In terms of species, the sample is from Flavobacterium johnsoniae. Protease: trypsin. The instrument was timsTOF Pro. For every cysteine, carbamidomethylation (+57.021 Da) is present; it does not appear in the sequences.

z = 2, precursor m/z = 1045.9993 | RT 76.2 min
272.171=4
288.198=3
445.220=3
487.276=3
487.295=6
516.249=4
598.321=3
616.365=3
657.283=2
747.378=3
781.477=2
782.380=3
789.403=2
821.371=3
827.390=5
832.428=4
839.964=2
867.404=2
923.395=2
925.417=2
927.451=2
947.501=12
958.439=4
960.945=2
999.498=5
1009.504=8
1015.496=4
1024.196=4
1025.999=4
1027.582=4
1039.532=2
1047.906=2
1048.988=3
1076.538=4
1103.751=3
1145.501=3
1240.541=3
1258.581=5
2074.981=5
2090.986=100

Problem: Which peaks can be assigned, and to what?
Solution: {"y2 +IR": 288.198, "y4 +AQ": 487.295, "y6 +EM": 747.378, "y8 +LS": 947.501, "y9 +E": 1076.538, "y16 2+": 925.417, "y17 2+ +A": 960.945, "b6": 598.321, "b8 +ND": 827.390, "b9 +M": 958.439, "b12-NH3": 1240.541, "prec": 2090.986}

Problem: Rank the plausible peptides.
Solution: {"AVADLQNDMGELSEMAQIR": "99%"}

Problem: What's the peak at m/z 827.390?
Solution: m/z 827.390, ion b8, the first 8 residues (AVADLQND), charge 1+.

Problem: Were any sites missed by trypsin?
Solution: None were missed.

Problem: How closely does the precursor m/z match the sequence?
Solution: That is an error of +3.3 ppm, since the calculated m/z is 1045.9959.